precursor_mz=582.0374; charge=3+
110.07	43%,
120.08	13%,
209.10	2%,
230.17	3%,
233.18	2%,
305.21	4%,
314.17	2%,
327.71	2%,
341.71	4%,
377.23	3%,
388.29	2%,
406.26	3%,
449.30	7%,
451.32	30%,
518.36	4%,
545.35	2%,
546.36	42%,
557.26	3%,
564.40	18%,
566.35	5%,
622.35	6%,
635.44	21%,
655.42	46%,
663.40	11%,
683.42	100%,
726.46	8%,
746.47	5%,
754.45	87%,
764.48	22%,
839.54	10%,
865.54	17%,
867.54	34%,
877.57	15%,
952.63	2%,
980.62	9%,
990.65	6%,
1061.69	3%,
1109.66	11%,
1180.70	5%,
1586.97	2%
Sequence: [TMTpro]-QLHALLEALK[TMTpro]
Confidence: very strong, 99%
Modified residues: a TMTpro tag on the N-terminus and a TMTpro tag on K10
Molecular formula: C68[13C]14H140N16[15N]4O20
Cleavages seen: 8 of 9
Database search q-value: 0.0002
Taxon: Rattus norvegicus
Ions assigned: 110.07 Imm-H, 209.10 internal-HA, 305.21 cleaved tag, 314.17 internal-LEA, 451.32 y1, 518.36 a2, 546.36 b2, 564.40 y2, 635.44 y3, 655.42 a3, 683.42 b3, 726.46 a4, 746.47 y4-H2O, 754.45 b4, 764.48 y4, 839.54 a5, 867.54 b5, 877.57 y5, 952.63 a6, 980.62 b6, 990.65 y6, 1061.69 y7, 1109.66 b7, 1180.70 b8

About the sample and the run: Species: Rattus norvegicus. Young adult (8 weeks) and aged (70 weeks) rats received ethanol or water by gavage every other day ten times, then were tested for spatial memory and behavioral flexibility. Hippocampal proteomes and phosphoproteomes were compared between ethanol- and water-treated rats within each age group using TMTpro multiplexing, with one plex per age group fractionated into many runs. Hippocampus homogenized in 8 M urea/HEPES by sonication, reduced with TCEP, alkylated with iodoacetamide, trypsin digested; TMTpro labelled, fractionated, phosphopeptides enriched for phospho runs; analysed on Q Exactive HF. The sample: material: hippocampus; time: aged (70 weeks old at start); tmt mix: ethanol gavage and water gavage rats; fraction: 20. Digestion: trypsin. Mass spectrometer: Q Exactive HF.